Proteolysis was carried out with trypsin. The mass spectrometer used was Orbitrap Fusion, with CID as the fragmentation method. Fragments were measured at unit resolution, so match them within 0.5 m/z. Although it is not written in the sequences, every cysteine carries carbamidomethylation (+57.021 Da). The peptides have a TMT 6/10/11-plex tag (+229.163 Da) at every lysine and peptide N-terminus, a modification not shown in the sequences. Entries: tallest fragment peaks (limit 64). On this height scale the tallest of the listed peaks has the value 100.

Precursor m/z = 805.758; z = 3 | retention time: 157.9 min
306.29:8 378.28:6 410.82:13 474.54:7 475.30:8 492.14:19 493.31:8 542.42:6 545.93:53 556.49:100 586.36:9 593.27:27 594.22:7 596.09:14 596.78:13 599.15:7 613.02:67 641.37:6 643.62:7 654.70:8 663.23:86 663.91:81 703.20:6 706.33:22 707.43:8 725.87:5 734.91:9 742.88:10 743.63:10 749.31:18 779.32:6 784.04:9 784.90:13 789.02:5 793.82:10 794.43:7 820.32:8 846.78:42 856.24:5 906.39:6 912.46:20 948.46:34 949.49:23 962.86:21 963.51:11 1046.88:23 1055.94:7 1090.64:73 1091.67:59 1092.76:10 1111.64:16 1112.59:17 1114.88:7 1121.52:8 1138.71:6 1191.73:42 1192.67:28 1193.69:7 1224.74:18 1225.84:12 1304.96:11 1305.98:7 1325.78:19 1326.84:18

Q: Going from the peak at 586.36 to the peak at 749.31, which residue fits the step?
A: The spacing of 162.95 matches tyrosine (Y), whose residue mass is 163.06.

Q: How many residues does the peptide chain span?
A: It has 18 residues.

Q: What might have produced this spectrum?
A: NELYAQYITPSTVLTWMR (secure)

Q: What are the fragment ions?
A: 306.29 = y_2 +MR | 492.14 = y_3 +W | 593.27 = y_4 +T | 706.33 = y_5 +L | 1090.64 = y_9 | 545.93 = y_9++ | 1191.73 = y_10 +T | 596.78 = y_10++ | 1304.96 = y_11 +I | 586.36 = b_3 +NEL | 749.31 = b_4 +Y | 820.32 = b_5 +A | 410.82 = b_5++ | 948.46 = b_6 +Q | 1111.64 = b_7 +Y | 556.49 = b_7++ | 1224.74 = b_8 +I | 613.02 = b_8++ | 1325.78 = b_9 +T | 663.23 = b_9++ | 912.46 = b_14++ | 962.86 = b_15++ +T | 846.78 = b_13-H2O++ | 493.31 = y_3 13C | 594.22 = y_4 13C | 707.43 = y_5 13C | 949.49 = b_6 13C | 1091.67 = y_9 13C | 1192.67 = y_10 13C | 1225.84 = b_8 13C | 1305.98 = y_11 13C | 1326.84 = b_9 13C